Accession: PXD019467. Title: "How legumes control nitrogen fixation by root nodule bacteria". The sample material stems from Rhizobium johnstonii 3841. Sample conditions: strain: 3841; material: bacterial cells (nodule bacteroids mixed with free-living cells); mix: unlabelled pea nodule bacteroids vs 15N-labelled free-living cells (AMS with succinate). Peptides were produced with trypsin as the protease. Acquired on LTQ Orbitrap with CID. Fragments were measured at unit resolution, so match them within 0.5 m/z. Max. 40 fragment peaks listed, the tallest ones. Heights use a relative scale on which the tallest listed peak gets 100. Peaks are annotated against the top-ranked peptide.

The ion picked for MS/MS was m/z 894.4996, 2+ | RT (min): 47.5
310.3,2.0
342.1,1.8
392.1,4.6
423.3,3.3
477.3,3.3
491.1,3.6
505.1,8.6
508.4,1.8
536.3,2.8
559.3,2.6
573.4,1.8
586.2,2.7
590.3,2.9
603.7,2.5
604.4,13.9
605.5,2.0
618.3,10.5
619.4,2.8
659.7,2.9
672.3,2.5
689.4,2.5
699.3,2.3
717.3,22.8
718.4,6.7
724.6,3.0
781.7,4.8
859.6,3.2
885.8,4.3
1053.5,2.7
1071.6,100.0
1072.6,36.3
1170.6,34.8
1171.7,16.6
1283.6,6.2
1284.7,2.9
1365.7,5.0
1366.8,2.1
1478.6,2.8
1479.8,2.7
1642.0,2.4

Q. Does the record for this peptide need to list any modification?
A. No, none.

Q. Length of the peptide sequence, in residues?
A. Residues: 15.

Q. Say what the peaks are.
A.
310.3  y2 +YK
423.3  y3 +L
859.6  y7
1071.6  y9 +PD
536.3  y9^2
1170.6  y10 +V
1283.6  y11 +I
342.1  b3 +LLD
505.1  b4 +Y
618.3  b5 +I
717.3  b6 +V
1365.7  b12
1478.6  b13 +L
1642.0  b14 +Y
1053.5  y9-18
699.3  b6-18
477.3  a4
590.3  a5
689.4  a6
619.4  b5 13C
718.4  b6 13C
1072.6  y9 13C
1171.7  y10 13C
1284.7  y11 13C
1366.8  b12 13C
1479.8  b13 13C

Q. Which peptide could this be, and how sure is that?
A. LLDYIVPDTVHVLYK
Probability: 99%

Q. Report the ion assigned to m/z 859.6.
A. m/z: 859.6 | Ion: y7 | Description: the last 7 residues (TVHVLYK), charge 1+